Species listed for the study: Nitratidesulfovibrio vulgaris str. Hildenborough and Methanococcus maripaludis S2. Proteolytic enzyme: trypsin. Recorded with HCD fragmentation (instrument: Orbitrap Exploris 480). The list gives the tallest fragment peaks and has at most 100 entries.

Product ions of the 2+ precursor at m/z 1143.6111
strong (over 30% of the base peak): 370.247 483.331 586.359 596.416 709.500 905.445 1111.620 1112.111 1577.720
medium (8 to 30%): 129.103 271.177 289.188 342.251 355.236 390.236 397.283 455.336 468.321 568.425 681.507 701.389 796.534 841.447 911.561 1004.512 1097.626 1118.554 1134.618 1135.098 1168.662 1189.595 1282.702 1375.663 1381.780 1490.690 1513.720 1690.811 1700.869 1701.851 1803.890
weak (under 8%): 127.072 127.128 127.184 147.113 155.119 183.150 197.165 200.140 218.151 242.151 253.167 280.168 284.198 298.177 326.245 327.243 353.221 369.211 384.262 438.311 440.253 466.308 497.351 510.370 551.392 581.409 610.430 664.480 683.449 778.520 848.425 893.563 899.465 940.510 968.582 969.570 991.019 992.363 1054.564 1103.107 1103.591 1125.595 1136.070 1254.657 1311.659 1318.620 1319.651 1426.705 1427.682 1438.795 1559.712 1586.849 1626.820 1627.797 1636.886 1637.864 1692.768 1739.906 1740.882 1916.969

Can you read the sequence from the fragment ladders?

The precursor appears at m/z 1143.6111 with charge 2+; its neutral mass is 2285.208 Da.

Beginning at water plus a proton (19.018), read the y ions from the C-terminus:
y1 147.113: +128.095 = K
y2 218.151: +71.038 = A
y3 289.188: +71.037 = A
y4 390.236: +101.048 = T
y6 586.359: +196.123 = tentatively P + V, order unknown
y7 701.389: +115.030 = D
y8 848.425: +147.036 = M(+15.99)
y9 905.445: +57.020 = G
y10 1004.512: +99.067 = V
y11 1118.554: +114.042 = N
y12 1189.595: +71.041 = A
y? 1375.663: +186.068 = tentatively W, or A + D, or E + G, order unknown
y? 1490.690: +115.027 = D
y? 1577.720: +87.030 = S
y? 1690.811: +113.091 = L/I
y? 1803.890: +113.079 = L/I
y? 1916.969: +113.079 = L/I
Last y ion to whole peptide (MH+): 369.25 = an unresolved gap

Starting from a proton (1.007), the b series reads from the N-terminus:
b2 200.140: +199.133 = tentatively A + K, order unknown
b3 271.177: +71.037 = A
b4 370.247: +99.070 = V
b5 483.331: +113.084 = L/I
b6 596.416: +113.085 = L/I
b7 709.500: +113.084 = L/I
b8 796.534: +87.034 = S
b9 911.561: +115.027 = D
b10 968.582: +57.021 = G
b11 1097.626: +129.044 = E
b12 1168.662: +71.036 = A
b13 1282.702: +114.040 = N
b14 1381.780: +99.078 = V
b15 1438.795: +57.015 = G
b17 1700.869: +262.074 = tentatively D + M(+15.99), or M + M, order unknown

These steps get as far as {199.133}AVLLLSDGEANVGM(+15.99)D{196.123}TAAK, leaving the gaps open. L is written for L/I.

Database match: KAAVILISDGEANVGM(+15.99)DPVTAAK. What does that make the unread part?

KA weighs 199.132, for the gap of 199.133.
PV weighs 196.121, for the gap of 196.123.
Peptide mass: 2285.194 Da (calculated).

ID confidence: 99%
Labelled peaks:
147.113  y1 +K
218.151  y2 +A
289.188  y3 +A
390.236  y4 +T
586.359  y6 +PV
701.389  y7 +D
848.425  y8 +M(+15.99)
905.445  y9 +G
1004.512  y10 +V
1118.554  y11 +N
1189.595  y12 +A
1375.663  y14 +GE
1490.690  y15 +D
1577.720  y16 +S
1690.811  y17 +I
1803.890  y18 +L
1916.969  y19 +I
200.140  b2 +KA
271.177  b3 +A
370.247  b4 +V
483.331  b5 +I
596.416  b6 +L
709.500  b7 +I
796.534  b8 +S
911.561  b9 +D
968.582  b10 +G
1097.626  b11 +E
1168.662  b12 +A
1282.702  b13 +N
1381.780  b14 +V
1438.795  b15 +G
1700.869  b17 +M(+15.99)D
899.465  b18++ +P
129.103  y1-H2O
841.447  y9-CH4SO
940.510  y10-CH4SO
1054.564  y11-CH4SO
1125.595  y12-CH4SO
1311.659  y14-CH4SO
1513.720  y16-CH4SO
1559.712  y16-H2O
253.167  b3-H2O
353.221  b4-NH3
466.308  b5-NH3
778.520  b8-H2O
342.251  a4
455.336  a5
681.507  a7
1135.098  parent-NH3++
242.151  AAV internal
280.168  PVT-H2O internal
284.198  AVI internal
298.177  PVT internal
326.245  VIL internal
355.236  AAVI internal
397.283  AVIL internal
440.253  PVTAA internal